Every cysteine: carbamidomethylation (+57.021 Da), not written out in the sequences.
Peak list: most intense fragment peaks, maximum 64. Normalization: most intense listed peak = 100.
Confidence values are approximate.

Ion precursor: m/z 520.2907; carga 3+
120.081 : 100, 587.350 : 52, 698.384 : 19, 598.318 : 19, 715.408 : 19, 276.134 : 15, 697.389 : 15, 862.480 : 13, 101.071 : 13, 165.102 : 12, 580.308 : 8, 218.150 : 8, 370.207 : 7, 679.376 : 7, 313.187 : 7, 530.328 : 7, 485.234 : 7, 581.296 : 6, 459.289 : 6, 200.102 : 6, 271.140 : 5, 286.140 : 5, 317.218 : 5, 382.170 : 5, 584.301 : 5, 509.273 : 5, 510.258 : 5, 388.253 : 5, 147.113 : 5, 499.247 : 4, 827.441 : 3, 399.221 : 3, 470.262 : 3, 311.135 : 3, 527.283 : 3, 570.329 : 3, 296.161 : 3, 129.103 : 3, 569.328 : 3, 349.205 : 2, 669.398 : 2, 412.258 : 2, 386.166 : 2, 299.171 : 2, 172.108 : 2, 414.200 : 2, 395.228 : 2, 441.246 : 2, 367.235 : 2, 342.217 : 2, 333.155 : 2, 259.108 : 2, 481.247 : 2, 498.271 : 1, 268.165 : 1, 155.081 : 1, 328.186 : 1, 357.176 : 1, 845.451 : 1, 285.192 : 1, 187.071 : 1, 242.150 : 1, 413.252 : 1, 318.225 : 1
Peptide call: QAIVDAVFQGAAAVAK
Match confidence: almost certain, 99%
Modified residues: none | Elemental formula: C70H115N19O21 | Monoisotopic mass: 1557.8515 Da | Precursor error: -0.8 ppm | Explained intensity: 82% | Cleavages seen: 14 of 15 | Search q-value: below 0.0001 | Residues whose order the peaks leave open: Q1-A2
Identified fragments:
120.08 imm. F
587.35 y7+
698.38 y8-NH3+
598.32 b6+
715.41 y8+
276.13 internal FQ
697.39 b7+
862.48 y9+
101.07 a1+
580.31 b6-H2O+
218.15 y2+
679.38 b7-H2O+
313.19 b3+
530.33 y6+
581.30 b6-NH3+
459.29 y5+
200.10 b2+
271.14 internal GAAA
286.14 internal VDA
317.22 y3+
509.27 b5-H2O+
510.26 b5-NH3+
388.25 y4+
147.11 y1+
399.22 internal AIVD
527.28 b5+
570.33 y7-NH3+
296.16 b3-NH3+
129.10 y1-H2O+
412.26 b4+
172.11 a2+
395.23 b4-NH3+
333.16 internal FQG
328.19 internal IVD
845.45 y9-NH3+
285.19 a3+
187.07 internal DA
242.15 internal AAV

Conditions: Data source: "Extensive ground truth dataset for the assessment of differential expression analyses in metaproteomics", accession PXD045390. Cleavage enzyme: trypsin. Note that the data were acquired on Orbitrap Exploris 480 with HCD fragmentation.